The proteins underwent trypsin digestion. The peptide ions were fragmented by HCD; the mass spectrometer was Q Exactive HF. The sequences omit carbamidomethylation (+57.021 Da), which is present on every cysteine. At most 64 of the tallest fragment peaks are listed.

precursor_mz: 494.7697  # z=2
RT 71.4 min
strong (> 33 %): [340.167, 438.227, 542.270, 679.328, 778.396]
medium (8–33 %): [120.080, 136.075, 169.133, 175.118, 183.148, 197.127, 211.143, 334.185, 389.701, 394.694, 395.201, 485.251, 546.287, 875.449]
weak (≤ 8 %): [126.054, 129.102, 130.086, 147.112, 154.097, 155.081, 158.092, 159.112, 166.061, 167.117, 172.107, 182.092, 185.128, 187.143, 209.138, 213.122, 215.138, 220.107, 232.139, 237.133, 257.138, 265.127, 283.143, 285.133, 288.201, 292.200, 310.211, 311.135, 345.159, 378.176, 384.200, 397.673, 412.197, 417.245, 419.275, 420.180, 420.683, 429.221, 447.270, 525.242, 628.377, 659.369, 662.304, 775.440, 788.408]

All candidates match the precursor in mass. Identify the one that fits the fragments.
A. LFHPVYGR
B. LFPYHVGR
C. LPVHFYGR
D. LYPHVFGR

Candidate C, LPVHFYGR. Ion matches (b and y): 5 for A, 4 for B, 13 for C and 4 for D.

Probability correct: 99%
Ion assignments:
340.167: y5^2
679.328: y5
542.270: y4
438.227: y7^2
778.396: y6
211.143: b2
169.133: int PV-28
395.201: y3
875.449: y7
183.148: a2
175.118: y1
389.701: y6^2
120.080: Imm-F
197.127: int PV
136.075: Imm-Y
334.185: int PVH
285.133: int HF
237.133: int VH
292.200: b3-18
257.138: int HF-28
662.304: y5-17
232.139: y2
158.092: y1-17
283.143: int FY-28
384.200: int VHF
525.242: y4-17
311.135: int FY
447.270: b4
209.138: int VH-28
378.176: y3-17
310.211: b3
419.275: a4